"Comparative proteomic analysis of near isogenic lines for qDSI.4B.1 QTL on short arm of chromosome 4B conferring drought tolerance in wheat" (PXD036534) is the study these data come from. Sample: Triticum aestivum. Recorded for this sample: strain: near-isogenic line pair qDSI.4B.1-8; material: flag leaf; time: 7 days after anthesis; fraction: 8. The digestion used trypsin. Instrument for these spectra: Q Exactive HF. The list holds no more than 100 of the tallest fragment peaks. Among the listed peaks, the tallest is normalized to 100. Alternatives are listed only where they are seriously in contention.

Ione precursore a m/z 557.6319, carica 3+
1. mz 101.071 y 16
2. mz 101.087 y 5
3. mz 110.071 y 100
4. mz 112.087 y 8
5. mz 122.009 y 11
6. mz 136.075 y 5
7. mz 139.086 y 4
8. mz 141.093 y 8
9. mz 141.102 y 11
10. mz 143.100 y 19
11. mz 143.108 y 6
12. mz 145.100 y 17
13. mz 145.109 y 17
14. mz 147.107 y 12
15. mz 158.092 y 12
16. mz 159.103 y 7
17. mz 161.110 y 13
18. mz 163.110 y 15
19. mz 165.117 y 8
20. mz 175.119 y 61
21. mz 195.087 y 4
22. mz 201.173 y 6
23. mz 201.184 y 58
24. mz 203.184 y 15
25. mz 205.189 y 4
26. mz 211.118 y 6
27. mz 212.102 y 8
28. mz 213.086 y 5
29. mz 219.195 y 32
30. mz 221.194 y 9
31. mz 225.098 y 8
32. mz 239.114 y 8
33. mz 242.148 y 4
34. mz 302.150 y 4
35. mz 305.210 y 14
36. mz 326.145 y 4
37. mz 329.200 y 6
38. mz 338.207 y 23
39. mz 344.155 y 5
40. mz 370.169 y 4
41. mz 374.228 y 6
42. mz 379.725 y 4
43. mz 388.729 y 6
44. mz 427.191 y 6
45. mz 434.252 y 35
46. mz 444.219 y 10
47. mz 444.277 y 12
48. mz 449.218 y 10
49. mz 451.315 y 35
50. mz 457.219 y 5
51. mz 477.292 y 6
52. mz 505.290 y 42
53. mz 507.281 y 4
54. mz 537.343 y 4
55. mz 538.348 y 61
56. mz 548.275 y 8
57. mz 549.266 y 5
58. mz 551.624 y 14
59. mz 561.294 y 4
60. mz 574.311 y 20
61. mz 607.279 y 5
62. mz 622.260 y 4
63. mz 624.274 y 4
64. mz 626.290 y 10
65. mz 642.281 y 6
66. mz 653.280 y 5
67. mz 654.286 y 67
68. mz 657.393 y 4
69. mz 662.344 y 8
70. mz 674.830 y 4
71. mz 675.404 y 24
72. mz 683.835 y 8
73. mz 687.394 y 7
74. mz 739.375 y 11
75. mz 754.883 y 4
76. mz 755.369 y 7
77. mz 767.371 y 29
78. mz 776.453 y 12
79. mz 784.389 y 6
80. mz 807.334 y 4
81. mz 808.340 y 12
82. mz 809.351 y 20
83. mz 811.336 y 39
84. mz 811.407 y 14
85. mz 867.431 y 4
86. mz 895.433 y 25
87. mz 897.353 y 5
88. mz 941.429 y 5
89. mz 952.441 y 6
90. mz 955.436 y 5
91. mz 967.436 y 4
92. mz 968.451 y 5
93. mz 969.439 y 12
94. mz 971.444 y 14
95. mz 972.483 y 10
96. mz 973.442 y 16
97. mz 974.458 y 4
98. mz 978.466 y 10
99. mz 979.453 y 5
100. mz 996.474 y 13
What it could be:
- [+304.2054]-EAC[+45.9877]LQTHSK[+304.2054]: 0.99
Modified residues: an iTRAQ 8-plex tag on the N-terminus, methylthio (MMTS) blocking on C3 and an iTRAQ 8-plex tag on K9
Theoretical neutral mass: 1669.8741 Da
Mass error: -0.1 ppm
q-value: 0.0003
Order taken from the database: none
Peak identities: 451.315 [y1]; 538.348 [y2]; 675.404 [y3]; 338.207 [y3^2]; 776.453 [y4]; 388.729 [y4^2]; 434.252 [b1]; 505.290 [b2]; 654.286 [b3]; 767.371 [b4]; 895.433 [b5]; 996.474 [b6]; 657.393 [y3-18]; 329.200 [y3-18^2]; 379.725 [y4-18^2]; 978.466 [b6-18]; 979.453 [b6-17]; 477.292 [a2]; 626.290 [a3]; 739.375 [a4]; 867.431 [a5]; 551.624 [prec-18^3]; 326.145 [int. THS]; 101.071 [imm Q]; 110.071 [imm H]; 305.210 [tag ion]